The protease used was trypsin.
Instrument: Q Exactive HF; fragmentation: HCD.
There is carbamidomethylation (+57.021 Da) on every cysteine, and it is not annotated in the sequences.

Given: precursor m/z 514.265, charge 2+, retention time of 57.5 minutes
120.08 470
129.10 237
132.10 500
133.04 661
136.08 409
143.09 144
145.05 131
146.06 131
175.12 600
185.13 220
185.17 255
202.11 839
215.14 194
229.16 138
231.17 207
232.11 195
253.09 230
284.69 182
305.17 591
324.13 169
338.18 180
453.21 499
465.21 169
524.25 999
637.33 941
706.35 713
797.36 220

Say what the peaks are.
132.10 (y1); 133.04 (Imm-C(cam)); 231.17 (y2); 324.13 (int. HDA); 338.18 (b3); 453.21 (b4); 524.25 (b5); 637.33 (b6); 797.36 (b7)

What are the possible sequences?
#1 SLHDALCVL (99%)

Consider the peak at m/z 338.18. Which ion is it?
The identity of the m/z 338.18 peak is b3: the first 3 residues (SLH), charge 1+.

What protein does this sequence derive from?
T-complex protein 1 subunit beta (CCT2, Q940P8), residues 384 to 392.

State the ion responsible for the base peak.
Identity of m/z 524.25: b5 - the first 5 residues (SLHDA), charge 1+.